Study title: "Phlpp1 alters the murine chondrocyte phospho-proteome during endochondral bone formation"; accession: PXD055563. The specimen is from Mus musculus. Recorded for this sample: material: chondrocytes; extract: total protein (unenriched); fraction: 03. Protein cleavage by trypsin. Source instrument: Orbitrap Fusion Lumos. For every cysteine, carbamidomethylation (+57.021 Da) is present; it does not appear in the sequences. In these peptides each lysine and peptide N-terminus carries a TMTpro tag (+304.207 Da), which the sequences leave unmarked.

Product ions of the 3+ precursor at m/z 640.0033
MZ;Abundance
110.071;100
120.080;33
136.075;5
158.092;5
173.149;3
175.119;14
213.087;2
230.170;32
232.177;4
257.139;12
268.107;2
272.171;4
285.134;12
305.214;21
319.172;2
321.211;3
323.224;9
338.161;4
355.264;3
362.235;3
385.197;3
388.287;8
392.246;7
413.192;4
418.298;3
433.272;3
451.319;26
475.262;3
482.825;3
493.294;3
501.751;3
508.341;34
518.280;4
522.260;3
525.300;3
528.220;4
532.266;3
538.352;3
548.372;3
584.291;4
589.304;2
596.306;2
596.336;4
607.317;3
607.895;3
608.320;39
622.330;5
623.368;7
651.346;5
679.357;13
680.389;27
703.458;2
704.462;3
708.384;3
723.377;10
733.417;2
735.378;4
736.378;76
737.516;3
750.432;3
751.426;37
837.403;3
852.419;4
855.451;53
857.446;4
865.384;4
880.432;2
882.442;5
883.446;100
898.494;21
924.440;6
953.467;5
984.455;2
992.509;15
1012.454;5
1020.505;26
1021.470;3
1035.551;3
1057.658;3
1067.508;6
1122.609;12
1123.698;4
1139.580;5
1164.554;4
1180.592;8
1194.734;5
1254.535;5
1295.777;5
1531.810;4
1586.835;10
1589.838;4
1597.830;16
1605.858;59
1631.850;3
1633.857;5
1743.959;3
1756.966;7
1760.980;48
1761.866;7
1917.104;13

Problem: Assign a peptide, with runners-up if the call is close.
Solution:
  STDAGFHFAGDGK, 99%

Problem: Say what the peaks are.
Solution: 110.07 -> imm(H); 883.45 -> b6+; 736.38 -> b5+; 855.45 -> a6+; 608.32 -> b3+; 751.43 -> y5+; 508.34 -> y2+; 120.08 -> imm(F); 680.39 -> y4+; 451.32 -> y1+; 1020.51 -> b7+; 898.49 -> y6+; 305.21 -> whole tag; 992.51 -> a7+; 679.36 -> b4+; 257.14 -> internal FH-CO; 285.13 -> internal FH; 623.37 -> y3+; 392.25 -> b1+; 584.29 -> b8++; 413.19 -> internal AGFH; 518.28 -> y7++; 493.29 -> b2+; 1035.55 -> y7+; 501.75 -> b7-H2O++; 708.38 -> a5+; 733.42 -> y5-H2O+

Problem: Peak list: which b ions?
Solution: b1, b2, b3, b4, b5, b6, b7 and b8.

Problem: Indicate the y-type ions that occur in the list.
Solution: y1, y2, y3, y4, y5, y6 and y7.